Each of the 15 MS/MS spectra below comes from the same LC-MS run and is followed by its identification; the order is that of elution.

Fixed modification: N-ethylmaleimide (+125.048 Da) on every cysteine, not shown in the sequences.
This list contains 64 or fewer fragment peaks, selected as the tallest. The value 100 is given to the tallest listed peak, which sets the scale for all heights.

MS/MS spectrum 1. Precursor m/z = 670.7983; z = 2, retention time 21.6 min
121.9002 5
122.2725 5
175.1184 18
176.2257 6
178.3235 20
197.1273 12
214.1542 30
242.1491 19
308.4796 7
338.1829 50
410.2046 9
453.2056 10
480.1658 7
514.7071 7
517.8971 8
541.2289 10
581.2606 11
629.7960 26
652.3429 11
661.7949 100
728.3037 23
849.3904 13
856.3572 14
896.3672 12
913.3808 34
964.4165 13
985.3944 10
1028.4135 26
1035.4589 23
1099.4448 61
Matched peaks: 175.1184 y_1 | 214.1542 a_2 | 242.1491 b_2 | 338.1829 y_2 | 410.2046 b_4-H2O | 453.2056 y_3 | 514.7071 y_8²⁺ | 581.2606 y_4 | 661.7949 prec-H2O²⁺ | 728.3037 y_5 | 856.3572 y_6 | 913.3808 y_7 | 985.3944 b_9-H2O | 1028.4135 y_8 | 1099.4448 y_9
Match: QLADGQM[+15.9949]QDYR
Posterior probability: 0.99
Modified residues: oxidation on M7; Theoretical neutral mass: 1339.5827 Da; Error: -0.5 ppm; Explained intensity: 70%; Cleavages seen: 9 of 10

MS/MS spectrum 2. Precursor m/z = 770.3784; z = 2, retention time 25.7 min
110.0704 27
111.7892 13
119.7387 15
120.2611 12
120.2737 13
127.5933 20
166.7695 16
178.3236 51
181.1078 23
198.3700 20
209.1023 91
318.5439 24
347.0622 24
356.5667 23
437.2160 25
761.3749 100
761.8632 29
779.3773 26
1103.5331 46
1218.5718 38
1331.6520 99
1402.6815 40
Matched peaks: 110.0704 imm(H) | 181.1078 a_2 | 209.1023 b_2 | 437.2160 b_4 | 761.3749 y_7 | 761.8632 prec-NH3²⁺ | 779.3773 b_7 | 1103.5331 y_10 | 1218.5718 y_11 | 1331.6520 y_12 | 1402.6815 y_13
Match: HALDNEVNNSAVTR
Posterior probability: 0.90
Modified residues: none; Theoretical neutral mass: 1538.7437 Da; Error: -1.0 ppm; Explained intensity: 70%; Cleavages seen: 5 of 13

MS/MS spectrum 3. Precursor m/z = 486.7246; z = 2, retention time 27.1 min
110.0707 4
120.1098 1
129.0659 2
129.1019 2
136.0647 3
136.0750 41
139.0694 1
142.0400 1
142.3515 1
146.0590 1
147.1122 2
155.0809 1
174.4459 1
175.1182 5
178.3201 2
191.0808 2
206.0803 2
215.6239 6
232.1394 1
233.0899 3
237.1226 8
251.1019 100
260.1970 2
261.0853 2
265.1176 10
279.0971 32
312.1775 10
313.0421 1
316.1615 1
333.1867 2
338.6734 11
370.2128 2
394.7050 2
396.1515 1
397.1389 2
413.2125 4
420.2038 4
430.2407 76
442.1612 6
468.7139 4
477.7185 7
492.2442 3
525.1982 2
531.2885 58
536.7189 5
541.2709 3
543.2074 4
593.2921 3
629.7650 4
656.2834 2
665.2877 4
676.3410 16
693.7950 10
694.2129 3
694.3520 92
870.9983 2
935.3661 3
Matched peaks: 136.0750 imm(Y) | 175.1182 y_1 | 215.6239 y_4²⁺ | 232.1394 y_2 | 237.1226 internal-YT-CO | 251.1019 a_2 | 261.0853 b_2-H2O | 265.1176 internal-YT | 279.0971 b_2 | 316.1615 y_3-NH3 | 333.1867 y_3 | 338.6734 y_6-H2O²⁺ | 413.2125 y_4-NH3 | 420.2038 y_7-H2O²⁺ | 430.2407 y_4 | 442.1612 b_3 | 477.7185 prec-H2O²⁺ | 525.1982 b_4-H2O | 531.2885 y_5 | 543.2074 b_4 | 676.3410 y_6-H2O | 694.3520 y_6
Match: DYYTPTGR
Posterior probability: 0.99
Modified residues: none; Theoretical neutral mass: 971.4349 Da; Error: -0.2 ppm; Explained intensity: 84%; Cleavages seen: 6 of 7; Species: Rhodotorula toruloides

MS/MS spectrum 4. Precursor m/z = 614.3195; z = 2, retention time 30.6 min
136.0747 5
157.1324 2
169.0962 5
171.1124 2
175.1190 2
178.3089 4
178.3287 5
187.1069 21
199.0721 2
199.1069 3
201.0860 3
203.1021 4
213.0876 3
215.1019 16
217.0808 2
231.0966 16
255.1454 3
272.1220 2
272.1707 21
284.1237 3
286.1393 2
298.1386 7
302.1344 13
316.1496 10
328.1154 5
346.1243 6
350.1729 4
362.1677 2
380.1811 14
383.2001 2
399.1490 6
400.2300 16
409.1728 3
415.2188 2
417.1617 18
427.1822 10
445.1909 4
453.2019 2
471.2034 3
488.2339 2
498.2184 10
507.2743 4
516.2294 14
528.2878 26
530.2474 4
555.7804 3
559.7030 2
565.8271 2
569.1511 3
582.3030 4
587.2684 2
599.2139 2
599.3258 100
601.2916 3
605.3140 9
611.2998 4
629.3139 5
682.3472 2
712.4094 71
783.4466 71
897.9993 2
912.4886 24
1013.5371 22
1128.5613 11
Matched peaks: 175.1190 y_1 | 187.1069 a_2 | 199.0721 internal-DT-H2O | 201.0860 internal-EA | 203.1021 internal-TE-CO | 213.0876 internal-TE-H2O | 215.1019 b_2 | 217.0808 internal-DT | 231.0966 internal-TE | 255.1454 y_2-NH3 | 272.1707 y_2 | 284.1237 internal-TEA-H2O | 298.1386 b_3-H2O | 302.1344 internal-TEA | 316.1496 b_3 | 328.1154 internal-DTE-H2O | 346.1243 internal-DTE | 383.2001 y_3-NH3 | 400.2300 y_3 | 415.2188 internal-TEAI | 417.1617 internal-DTEA | 427.1822 b_4-H2O | 445.1909 b_4 | 488.2339 a_5 | 498.2184 b_5-H2O | 507.2743 y_9²⁺ | 516.2294 b_5 | 528.2878 y_4 | 555.7804 y_10-H2O²⁺ | 582.3030 y_5-NH3 | 599.3258 y_5 | 605.3140 prec-H2O²⁺ | 611.2998 b_6-H2O | 629.3139 b_6 | 712.4094 y_6 | 783.4466 y_7 | 912.4886 y_8 | 1013.5371 y_9 | 1128.5613 y_10
Match: VDTEAIAQQPR
Posterior probability: 0.99
Modified residues: none; Theoretical neutral mass: 1226.6255 Da; Error: -0.9 ppm; Explained intensity: 87%; Cleavages seen: 10 of 10; Species: Rhodotorula toruloides

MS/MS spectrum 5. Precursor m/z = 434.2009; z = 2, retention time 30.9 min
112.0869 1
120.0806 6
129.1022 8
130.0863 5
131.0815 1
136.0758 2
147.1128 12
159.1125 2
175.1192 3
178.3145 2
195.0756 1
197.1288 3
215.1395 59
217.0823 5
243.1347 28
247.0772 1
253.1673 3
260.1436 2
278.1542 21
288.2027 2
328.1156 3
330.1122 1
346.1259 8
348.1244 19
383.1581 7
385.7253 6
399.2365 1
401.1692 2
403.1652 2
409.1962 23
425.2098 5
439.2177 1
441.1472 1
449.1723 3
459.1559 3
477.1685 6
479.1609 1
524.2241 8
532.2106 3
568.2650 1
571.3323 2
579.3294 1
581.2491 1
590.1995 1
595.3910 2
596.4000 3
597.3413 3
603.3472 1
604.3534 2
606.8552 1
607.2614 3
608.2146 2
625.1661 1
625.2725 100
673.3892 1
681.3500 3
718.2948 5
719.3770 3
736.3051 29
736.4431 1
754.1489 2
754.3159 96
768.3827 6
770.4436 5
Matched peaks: 129.1022 y_1-H2O | 130.0863 y_1-NH3 | 147.1128 y_1 | 215.1395 a_2 | 217.0823 internal-TD | 243.1347 b_2 | 247.0772 internal-DM | 260.1436 y_2-H2O | 278.1542 y_2 | 328.1156 internal-ETD-H2O | 330.1122 internal-TDM-H2O | 346.1259 internal-ETD | 348.1244 internal-TDM | 409.1962 y_3 | 477.1685 internal-ETDM | 524.2241 y_4 | 607.2614 y_5-H2O | 625.2725 y_5 | 736.3051 y_6-H2O | 754.3159 y_6
Match: IETDMMK
Posterior probability: 0.99
Modified residues: none; Theoretical neutral mass: 866.3878 Da; Error: -0.6 ppm; Explained intensity: 80%; Cleavages seen: 6 of 6

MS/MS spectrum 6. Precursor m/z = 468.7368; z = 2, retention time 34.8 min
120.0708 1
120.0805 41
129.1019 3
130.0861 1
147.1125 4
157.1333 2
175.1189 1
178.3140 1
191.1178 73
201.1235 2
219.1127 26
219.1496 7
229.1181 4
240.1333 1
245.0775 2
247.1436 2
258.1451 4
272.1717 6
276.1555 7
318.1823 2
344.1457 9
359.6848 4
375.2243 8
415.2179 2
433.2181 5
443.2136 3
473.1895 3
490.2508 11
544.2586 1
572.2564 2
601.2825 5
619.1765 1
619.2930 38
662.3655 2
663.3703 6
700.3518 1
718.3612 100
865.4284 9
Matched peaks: 120.0805 imm(F) | 129.1019 y_1-H2O | 130.0861 y_1-NH3 | 147.1125 y_1 | 191.1178 a_2 | 201.1235 internal-VE-CO | 219.1127 b_2 | 219.1496 internal-FV-CO | 229.1181 internal-VE | 245.0775 internal-ED | 247.1436 internal-FV | 258.1451 y_2-H2O | 276.1555 y_2 | 318.1823 b_3 | 344.1457 internal-VED | 359.6848 y_6²⁺ | 375.2243 y_3 | 433.2181 y_7²⁺ | 443.2136 internal-VEDV | 473.1895 internal-EDVE | 490.2508 y_4 | 601.2825 y_5-H2O | 619.2930 y_5 | 700.3518 y_6-H2O | 718.3612 y_6 | 865.4284 y_7
Match: AFVEDVEK
Posterior probability: 0.99
Modified residues: none; Theoretical neutral mass: 935.4600 Da; Error: -1.0 ppm; Explained intensity: 93%; Cleavages seen: 7 of 7

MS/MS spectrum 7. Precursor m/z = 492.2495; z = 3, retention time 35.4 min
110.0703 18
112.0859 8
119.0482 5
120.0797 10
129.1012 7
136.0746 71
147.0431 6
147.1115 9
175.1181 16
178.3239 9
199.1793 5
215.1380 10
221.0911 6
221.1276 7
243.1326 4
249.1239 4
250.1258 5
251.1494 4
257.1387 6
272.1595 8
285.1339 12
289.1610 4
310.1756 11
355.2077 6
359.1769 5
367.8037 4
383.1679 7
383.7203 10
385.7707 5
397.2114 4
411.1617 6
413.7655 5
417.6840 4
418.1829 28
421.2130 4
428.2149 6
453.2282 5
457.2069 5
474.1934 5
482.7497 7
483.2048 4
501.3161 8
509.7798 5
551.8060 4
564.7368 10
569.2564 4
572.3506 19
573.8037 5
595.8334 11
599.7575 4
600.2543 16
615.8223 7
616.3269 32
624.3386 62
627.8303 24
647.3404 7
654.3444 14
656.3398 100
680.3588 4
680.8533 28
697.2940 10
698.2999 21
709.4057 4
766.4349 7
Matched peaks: 112.0859 imm(R-NH3) | 129.1012 y_1-H2O | 136.0746 imm(Y) | 147.1115 y_1 | 221.0911 b_2 | 310.1756 y_2 | 397.2114 y_3 | 421.2130 y_7²⁺ | 595.8334 y_11-CH4SO²⁺ | 616.3269 b_6-H2O | 624.3386 y_12-CH4SO²⁺ | 627.8303 y_11²⁺ | 647.3404 y_12-H2O²⁺ | 656.3398 y_12²⁺ | 680.3588 y_6-CH4SO
Match: YGGTRVPSM[+15.9949]LSYK
Posterior probability: 0.95
Modified residues: oxidation on M9; Theoretical neutral mass: 1473.7286 Da; Error: -1.3 ppm; Explained intensity: 47%; Cleavages seen: 6 of 12

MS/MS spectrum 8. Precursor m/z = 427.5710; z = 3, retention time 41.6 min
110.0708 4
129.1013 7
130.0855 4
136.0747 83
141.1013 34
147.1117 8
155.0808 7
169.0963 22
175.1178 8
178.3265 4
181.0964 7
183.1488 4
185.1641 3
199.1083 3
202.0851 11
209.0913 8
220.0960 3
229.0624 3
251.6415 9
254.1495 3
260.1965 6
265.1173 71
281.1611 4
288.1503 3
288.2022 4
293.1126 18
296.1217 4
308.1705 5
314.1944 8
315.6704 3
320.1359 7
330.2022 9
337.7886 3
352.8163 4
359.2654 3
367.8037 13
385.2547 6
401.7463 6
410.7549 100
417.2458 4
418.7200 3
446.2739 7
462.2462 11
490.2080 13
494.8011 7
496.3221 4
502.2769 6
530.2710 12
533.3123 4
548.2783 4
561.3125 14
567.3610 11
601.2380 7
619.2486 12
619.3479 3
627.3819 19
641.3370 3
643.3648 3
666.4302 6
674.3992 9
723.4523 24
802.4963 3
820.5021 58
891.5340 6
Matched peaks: 110.0708 imm(H) | 129.1013 y_1-H2O | 130.0855 y_1-NH3 | 136.0747 imm(Y) | 141.1013 internal-PA-CO | 147.1117 y_1 | 155.0808 internal-PG | 169.0963 internal-PA | 254.1495 internal-PGV | 260.1965 y_2 | 265.1173 a_2 | 293.1126 b_2 | 308.1705 internal-VAH | 330.2022 y_10³⁺ | 359.2654 y_3 | 410.7549 y_8²⁺ | 446.2739 y_9²⁺ | 462.2462 internal-PGVAH | 494.8011 y_10²⁺ | 496.3221 y_4 | 561.3125 internal-PGVAHV | 567.3610 y_5 | 666.4302 y_6 | 723.4523 y_7 | 820.5021 y_8 | 891.5340 y_9
Match: YEPAPGVAHVLK
Posterior probability: 0.99
Modified residues: none; Theoretical neutral mass: 1279.6925 Da; Error: -1.0 ppm; Explained intensity: 70%; Cleavages seen: 10 of 11

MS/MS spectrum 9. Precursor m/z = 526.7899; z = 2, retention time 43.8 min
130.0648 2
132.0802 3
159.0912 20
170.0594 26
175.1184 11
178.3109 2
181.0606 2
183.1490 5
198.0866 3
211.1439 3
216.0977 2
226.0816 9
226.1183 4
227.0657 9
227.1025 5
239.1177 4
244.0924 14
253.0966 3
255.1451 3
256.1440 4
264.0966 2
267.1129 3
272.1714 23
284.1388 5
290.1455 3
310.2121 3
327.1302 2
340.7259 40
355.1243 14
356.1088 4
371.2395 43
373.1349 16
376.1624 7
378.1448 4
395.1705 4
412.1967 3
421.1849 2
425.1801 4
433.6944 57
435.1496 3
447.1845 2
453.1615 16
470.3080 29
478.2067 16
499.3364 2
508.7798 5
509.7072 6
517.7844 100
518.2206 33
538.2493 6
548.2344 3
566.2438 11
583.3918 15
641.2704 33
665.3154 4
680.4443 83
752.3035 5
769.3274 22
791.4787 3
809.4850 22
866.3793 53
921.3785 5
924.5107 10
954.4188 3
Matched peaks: 175.1184 y_1 | 183.1490 internal-PL-CO | 211.1439 internal-PL | 216.0977 a_2 | 226.0816 b_2-H2O | 227.0657 b_2-NH3 | 227.1025 internal-EP | 244.0924 b_2 | 255.1451 y_2-NH3 | 272.1714 y_2 | 310.2121 internal-PLV | 340.7259 y_6²⁺ | 355.1243 b_3-H2O | 356.1088 b_3-NH3 | 371.2395 y_3 | 373.1349 b_3 | 453.1615 b_4-NH3 | 470.3080 y_4 | 517.7844 prec-H2O²⁺ | 566.2438 b_5-NH3 | 583.3918 y_5 | 665.3154 b_6-NH3 | 680.4443 y_6 | 791.4787 y_7-H2O | 809.4850 y_7 | 924.5107 y_8
Match: QDEPLVVPR
Posterior probability: 0.99
Modified residues: none; Theoretical neutral mass: 1051.5662 Da; Error: -0.9 ppm; Explained intensity: 58%; Cleavages seen: 8 of 8

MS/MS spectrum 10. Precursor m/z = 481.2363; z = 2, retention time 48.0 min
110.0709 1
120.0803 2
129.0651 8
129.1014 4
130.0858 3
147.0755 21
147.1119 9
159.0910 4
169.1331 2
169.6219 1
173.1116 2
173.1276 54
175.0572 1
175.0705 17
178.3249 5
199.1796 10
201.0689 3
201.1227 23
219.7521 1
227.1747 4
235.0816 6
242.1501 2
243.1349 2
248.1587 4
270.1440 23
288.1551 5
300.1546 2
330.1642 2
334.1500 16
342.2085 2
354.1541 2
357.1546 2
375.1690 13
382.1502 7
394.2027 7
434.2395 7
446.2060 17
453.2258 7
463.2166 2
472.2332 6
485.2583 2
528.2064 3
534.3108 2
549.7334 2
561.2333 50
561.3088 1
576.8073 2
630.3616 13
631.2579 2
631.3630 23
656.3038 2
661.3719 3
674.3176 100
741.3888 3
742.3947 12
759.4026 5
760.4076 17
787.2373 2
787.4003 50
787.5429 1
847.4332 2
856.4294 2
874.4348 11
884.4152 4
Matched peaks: 129.1014 y_1-H2O | 130.0858 y_1-NH3 | 147.0755 a_2 | 147.1119 y_1 | 173.1276 internal-SI-CO | 175.0705 b_2 | 199.1796 internal-II-CO | 201.1227 internal-SI | 227.1747 internal-II | 270.1440 b_3-H2O | 288.1551 b_3 | 300.1546 internal-IDA | 375.1690 y_2 | 394.2027 y_6²⁺ | 446.2060 y_3 | 472.2332 prec-H2O²⁺ | 561.2333 y_4 | 656.3038 y_5-H2O | 674.3176 y_5 | 787.4003 y_6 | 856.4294 y_7-H2O | 874.4348 y_7
Match: SSIIDACK
Posterior probability: 0.99
Modified residues: only the fixed ones; Theoretical neutral mass: 960.4586 Da; Error: -0.6 ppm; Explained intensity: 70%; Cleavages seen: 7 of 7

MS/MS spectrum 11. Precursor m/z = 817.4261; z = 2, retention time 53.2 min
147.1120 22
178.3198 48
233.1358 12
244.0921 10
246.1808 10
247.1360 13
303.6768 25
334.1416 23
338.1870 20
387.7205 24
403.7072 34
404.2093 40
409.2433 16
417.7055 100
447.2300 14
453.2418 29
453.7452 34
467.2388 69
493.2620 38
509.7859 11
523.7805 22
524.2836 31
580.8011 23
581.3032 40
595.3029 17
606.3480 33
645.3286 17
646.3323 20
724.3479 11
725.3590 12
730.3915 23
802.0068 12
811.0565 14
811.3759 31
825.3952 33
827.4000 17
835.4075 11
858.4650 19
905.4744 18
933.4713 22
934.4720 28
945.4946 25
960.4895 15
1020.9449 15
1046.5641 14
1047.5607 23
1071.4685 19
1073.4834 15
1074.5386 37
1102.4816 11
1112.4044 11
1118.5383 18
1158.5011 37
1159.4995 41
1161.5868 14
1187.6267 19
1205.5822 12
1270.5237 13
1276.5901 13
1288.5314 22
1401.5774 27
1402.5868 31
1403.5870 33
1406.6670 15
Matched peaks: 147.1120 y_1 | 334.1416 b_3 | 447.2300 b_4 | 858.4650 y_8 | 945.4946 y_9 | 1074.5386 y_10 | 1187.6267 y_11
Match: SVM[+15.9949]LLESPSNQTLAK
Posterior probability: 0.90
Modified residues: oxidation on M3; Theoretical neutral mass: 1632.8393 Da; Error: -1.0 ppm; Explained intensity: 10%; Cleavages seen: 6 of 14

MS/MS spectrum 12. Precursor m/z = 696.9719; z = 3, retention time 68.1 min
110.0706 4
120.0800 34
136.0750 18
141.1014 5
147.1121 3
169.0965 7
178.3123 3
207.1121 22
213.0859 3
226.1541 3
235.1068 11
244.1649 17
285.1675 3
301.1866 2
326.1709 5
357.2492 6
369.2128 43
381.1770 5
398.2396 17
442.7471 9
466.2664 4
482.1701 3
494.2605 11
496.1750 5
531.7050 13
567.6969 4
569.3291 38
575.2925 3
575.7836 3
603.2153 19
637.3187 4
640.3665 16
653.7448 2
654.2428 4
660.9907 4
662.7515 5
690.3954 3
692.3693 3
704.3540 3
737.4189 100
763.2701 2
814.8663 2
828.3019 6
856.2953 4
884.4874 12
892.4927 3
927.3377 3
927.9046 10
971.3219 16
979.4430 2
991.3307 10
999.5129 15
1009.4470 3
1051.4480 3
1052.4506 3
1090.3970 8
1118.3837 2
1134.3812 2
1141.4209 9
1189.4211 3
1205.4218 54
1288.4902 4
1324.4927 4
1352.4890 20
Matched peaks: 110.0706 imm(H) | 120.0800 imm(F) | 136.0750 imm(Y) | 141.1014 internal-PA-CO | 147.1121 y_1 | 169.0965 internal-PA | 207.1121 a_2 | 213.0859 internal-PD | 226.1541 y_2-H2O | 235.1068 b_2 | 244.1649 y_2 | 285.1675 y_5²⁺ | 326.1709 internal-PDL | 357.2492 y_3 | 369.2128 y_7²⁺ | 381.1770 internal-PAPD | 442.7471 y_8²⁺ | 494.2605 internal-PAPDL | 569.3291 y_5 | 603.2153 b_9²⁺ | 640.3665 y_6 | 737.4189 y_7 | 763.2701 b_6 | 884.4874 y_8 | 927.9046 y_15²⁺ | 991.3307 b_7 | 999.5129 y_9 | 1090.3970 b_8 | 1141.4209 b_9-CH4SO | 1205.4218 b_9 | 1288.4902 b_10-CH4SO | 1324.4927 a_10 | 1352.4890 b_10
Match: AYDEHM[+15.9949]CVDFPAPDLPK
Posterior probability: 0.99
Modified residues: oxidation on M6; Theoretical neutral mass: 2087.8969 Da; Error: -1.4 ppm; Explained intensity: 79%; Cleavages seen: 11 of 16

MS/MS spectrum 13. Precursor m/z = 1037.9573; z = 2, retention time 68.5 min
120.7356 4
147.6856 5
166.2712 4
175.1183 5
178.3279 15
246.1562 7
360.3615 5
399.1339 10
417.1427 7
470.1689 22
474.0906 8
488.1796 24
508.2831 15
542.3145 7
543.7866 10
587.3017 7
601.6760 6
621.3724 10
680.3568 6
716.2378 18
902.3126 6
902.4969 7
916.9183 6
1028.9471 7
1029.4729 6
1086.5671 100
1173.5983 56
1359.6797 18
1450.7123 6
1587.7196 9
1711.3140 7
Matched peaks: 175.1183 y_1 | 246.1562 y_2 | 399.1339 b_3-H2O | 417.1427 b_3 | 470.1689 b_4-H2O | 488.1796 b_4 | 508.2831 y_4 | 543.7866 y_10²⁺ | 587.3017 y_11²⁺ | 621.3724 y_5 | 716.2378 b_5 | 902.3126 b_6 | 1028.9471 prec-H2O²⁺ | 1086.5671 y_10 | 1173.5983 y_11 | 1359.6797 y_12 | 1587.7196 y_13
Match: CTSACWSPSGSHIYVAR
Posterior probability: 0.99
Modified residues: only the fixed ones; Theoretical neutral mass: 2073.9037 Da; Error: -1.8 ppm; Explained intensity: 79%; Cleavages seen: 9 of 16

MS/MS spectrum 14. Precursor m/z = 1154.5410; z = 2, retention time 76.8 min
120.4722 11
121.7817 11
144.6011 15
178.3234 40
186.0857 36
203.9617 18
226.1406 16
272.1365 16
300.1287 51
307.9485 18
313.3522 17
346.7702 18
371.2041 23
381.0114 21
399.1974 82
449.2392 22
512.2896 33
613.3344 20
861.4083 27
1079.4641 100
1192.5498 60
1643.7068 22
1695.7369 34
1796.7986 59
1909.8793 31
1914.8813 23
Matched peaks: 186.0857 b_2 | 272.1365 a_3 | 300.1287 b_3 | 371.2041 a_4 | 399.1974 b_4 | 512.2896 b_5 | 613.3344 b_6 | 1079.4641 y_10 | 1192.5498 y_11 | 1695.7369 y_15 | 1796.7986 y_16 | 1909.8793 y_17
Match: NANVITTDTWISMGQEEEAAK
Posterior probability: 0.90
Modified residues: none; Theoretical neutral mass: 2307.0689 Da; Error: -0.6 ppm; Explained intensity: 66%; Cleavages seen: 7 of 20

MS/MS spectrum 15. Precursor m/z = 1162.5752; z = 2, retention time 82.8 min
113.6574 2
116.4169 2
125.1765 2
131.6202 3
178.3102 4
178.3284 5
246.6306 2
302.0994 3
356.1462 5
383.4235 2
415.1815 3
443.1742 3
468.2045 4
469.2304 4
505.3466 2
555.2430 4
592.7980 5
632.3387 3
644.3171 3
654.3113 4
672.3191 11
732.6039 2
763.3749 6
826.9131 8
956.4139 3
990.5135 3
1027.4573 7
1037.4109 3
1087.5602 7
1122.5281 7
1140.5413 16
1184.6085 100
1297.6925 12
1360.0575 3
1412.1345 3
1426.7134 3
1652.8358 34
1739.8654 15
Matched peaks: 302.0994 internal-GED | 356.1462 internal-PEE | 415.1815 internal-LGED | 443.1742 internal-SPEE | 468.2045 b_5-H2O | 469.2304 internal-PEEL | 592.7980 y_11²⁺ | 632.3387 y_6 | 654.3113 b_7-H2O | 672.3191 b_7 | 763.3749 y_7 | 826.9131 y_15²⁺ | 990.5135 y_9 | 1027.4573 b_10 | 1087.5602 y_10 | 1122.5281 b_11-H2O | 1140.5413 b_11 | 1184.6085 y_11 | 1297.6925 y_12 | 1426.7134 y_13 | 1652.8358 y_15 | 1739.8654 y_16
Match: ALGEDVSPEELPPNIMGEALSR
Posterior probability: 0.90
Modified residues: none; Theoretical neutral mass: 2323.1366 Da; Error: -0.3 ppm; Explained intensity: 86%; Cleavages seen: 9 of 21; Species: Rhodotorula toruloides

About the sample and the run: Organisms in this study: Yarrowia lipolytica and Rhodotorula toruloides. Experimental condition: strain: IFO0880; material: cells; method: label-free data-dependent acquisition, Orbitrap Fusion Lumos. Digestion enzyme: trypsin. Which fragmentation method? HCD.